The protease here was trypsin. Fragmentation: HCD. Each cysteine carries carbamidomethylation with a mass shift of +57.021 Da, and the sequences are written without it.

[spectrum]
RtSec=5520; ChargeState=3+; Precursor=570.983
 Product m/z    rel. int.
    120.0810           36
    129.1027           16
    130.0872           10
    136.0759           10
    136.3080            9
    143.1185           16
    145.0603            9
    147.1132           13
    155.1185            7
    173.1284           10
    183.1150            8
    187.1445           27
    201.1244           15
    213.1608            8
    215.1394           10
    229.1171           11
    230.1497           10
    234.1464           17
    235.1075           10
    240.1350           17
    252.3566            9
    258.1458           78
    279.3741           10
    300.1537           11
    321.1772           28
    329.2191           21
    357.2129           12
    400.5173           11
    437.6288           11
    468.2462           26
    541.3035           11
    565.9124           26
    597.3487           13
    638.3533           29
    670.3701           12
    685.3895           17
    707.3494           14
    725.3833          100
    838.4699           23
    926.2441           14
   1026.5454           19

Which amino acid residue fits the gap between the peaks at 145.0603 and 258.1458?
The gap is 113.0855, which matches leucine or isoleucine (L/I), residue mass 113.0841.

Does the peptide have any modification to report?
No modification to report.

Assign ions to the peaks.
ion	m/z
y1	147.1132
y2	234.1464
y3	321.1772
y4	468.2462
y6	638.3533
y7	725.3833
y8	838.4699
y10	1026.5454
b2	145.0603
b3	258.1458
b4	357.2129
b8	685.3895
y1-H2O	129.1027
y1-NH3	130.0872
b3-H2O	240.1350
a3	230.1497
a4	329.2191
internal-SI-CO	173.1284
internal-SI-H2O	183.1150
internal-TI-CO	187.1445
internal-SI	201.1244
internal-LV	213.1608
internal-TI	215.1394
internal-FS	235.1075
immonium F	120.0810

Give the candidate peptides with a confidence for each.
{"SGLVGSIASTISGLFSSK": "99%"}

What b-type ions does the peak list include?
b2, b3, b4 and b8.

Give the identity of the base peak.
Peak at m/z 725.3833, assigned y7: the last 7 residues (SGLFSSK), charge 1+.

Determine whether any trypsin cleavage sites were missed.
Zero missed sites.